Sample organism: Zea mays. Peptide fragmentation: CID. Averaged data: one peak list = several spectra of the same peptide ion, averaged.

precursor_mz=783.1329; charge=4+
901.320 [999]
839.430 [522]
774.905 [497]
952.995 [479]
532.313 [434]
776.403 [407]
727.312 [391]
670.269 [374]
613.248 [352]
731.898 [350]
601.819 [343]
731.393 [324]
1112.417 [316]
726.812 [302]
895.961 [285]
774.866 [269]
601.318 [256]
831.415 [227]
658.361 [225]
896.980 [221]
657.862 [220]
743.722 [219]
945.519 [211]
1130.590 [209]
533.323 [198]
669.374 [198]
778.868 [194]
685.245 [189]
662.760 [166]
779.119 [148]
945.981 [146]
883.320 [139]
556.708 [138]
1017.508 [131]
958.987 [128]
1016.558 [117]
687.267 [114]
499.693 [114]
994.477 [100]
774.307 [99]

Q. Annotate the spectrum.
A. 532.313 [y4]; 669.374 [y5]; 945.519 [y7]; 1016.558 [y8]; 1130.590 [y9]; 601.318 [y10 2+]; 657.862 [y11 2+]; 731.393 [y12 2+]; 774.905 [y13 2+]; 839.430 [y14 2+]; 895.961 [y15 2+]; 952.995 [y16 2+]; 743.722 [y19 3+]; 685.245 [b6]; 901.320 [b8]; 499.693 [b9 2+]; 1112.417 [b10]; 556.708 [b10 2+]; 613.248 [b11 2+]; 670.269 [b12 2+]; 726.812 [b13 2+]; 883.320 [b8-H2O]; 778.868 [precursor-NH3 4+]; 533.323 [y4 13C]; 601.819 [y10 2+ 13C]; 658.361 [y11 2+ 13C]; 727.312 [b13 2+ 13C]; 731.898 [y12 2+ 13C]; 779.119 [precursor-NH3 4+ 13C]

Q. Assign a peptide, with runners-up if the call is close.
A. DTMEHASEPNLNLESFLANAYLHPIFR
Estimated confidence: very high, 99%